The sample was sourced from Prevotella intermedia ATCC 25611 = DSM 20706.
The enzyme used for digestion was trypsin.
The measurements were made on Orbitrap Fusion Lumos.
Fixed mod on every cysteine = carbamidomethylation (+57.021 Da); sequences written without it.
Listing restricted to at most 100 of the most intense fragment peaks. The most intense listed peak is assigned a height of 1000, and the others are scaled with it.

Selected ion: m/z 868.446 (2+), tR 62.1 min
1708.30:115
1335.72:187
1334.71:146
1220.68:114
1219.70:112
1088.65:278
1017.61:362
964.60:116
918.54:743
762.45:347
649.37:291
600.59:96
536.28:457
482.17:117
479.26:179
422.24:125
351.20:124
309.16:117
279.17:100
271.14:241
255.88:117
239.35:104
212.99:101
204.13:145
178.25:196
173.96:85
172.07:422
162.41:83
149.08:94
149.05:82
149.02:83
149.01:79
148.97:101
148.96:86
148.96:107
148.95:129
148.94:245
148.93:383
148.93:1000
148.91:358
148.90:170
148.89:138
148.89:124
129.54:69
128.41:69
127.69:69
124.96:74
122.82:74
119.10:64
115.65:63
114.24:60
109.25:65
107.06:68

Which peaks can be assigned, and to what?
m/z 918.54: y10
m/z 536.28: y6
m/z 172.07: b2
m/z 1017.61: y11
m/z 762.45: y8
m/z 649.37: y7
m/z 1088.65: y12
m/z 271.14: b3
m/z 1335.72: y14 13C
m/z 479.26: y5
m/z 1334.71: y14
m/z 204.13: y2
m/z 422.24: y4
m/z 351.20: y3

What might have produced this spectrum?
GNVMDMAVGVIIGGAFGK
Assignment confidence: near certain, 99%
Other possibilities: n/a

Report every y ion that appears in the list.
y2, y3, y4, y5, y6, y7, y8, y10, y11, y12 and y14.

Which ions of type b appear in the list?
b2 and b3.